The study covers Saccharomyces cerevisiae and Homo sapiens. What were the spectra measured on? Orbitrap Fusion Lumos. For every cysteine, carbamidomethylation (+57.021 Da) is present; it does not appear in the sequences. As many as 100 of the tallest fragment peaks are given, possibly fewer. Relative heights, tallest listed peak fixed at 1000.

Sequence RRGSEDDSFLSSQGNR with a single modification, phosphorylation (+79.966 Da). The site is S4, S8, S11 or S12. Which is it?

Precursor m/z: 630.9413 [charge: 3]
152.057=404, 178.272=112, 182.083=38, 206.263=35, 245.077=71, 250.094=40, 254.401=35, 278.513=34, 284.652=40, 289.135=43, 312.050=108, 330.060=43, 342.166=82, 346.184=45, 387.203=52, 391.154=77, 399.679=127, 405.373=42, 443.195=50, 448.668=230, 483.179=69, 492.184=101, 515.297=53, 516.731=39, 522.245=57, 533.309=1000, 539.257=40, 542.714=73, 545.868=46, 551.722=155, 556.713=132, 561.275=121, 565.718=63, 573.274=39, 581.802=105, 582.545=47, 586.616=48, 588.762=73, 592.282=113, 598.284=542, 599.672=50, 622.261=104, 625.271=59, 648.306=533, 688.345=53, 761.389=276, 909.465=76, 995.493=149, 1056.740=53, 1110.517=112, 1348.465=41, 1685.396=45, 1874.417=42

Modified at S4: RRGS[+79.9663]EDDSFLSSQGNR. Judged by b7^2+ at 448.668, y9 at 995.493 and y10 at 1110.517, the fit is to S4 and not to S8. The observation of b7^2+ at 448.668, y6 at 648.306 and y7 at 761.389 is consistent with S4 and inconsistent with S11. Modification at S4 explains b7^2+ at 448.668, y6 at 648.306 and y7 at 761.389; modification at S12 does not.

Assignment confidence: firm, 99%
Matched peaks: 346.18 y3 +GNR; 561.28 y5 +SQ; 648.31 y6 +S; 761.39 y7 +L; 995.49 y9 +SF; 1110.52 y10 +D; 391.15 b6^2+; 448.67 b7^2+ +D; 492.18 b8^2+ +S; 565.72 b9^2+ +F; 622.26 b10^2+ +L; 284.65 b5-H3PO4^2+; 342.17 b6-H3PO4^2+; 399.68 b7-H3PO4^2+; 443.20 b8-H3PO4^2+; 483.18 b8-H2O^2+; 516.73 b9-H3PO4^2+; 556.71 b9-H2O^2+; 573.27 b10-H3PO4^2+; 598.28 parent-H3PO4^3+; 625.27 parent-NH3^3+; 245.08 ED internal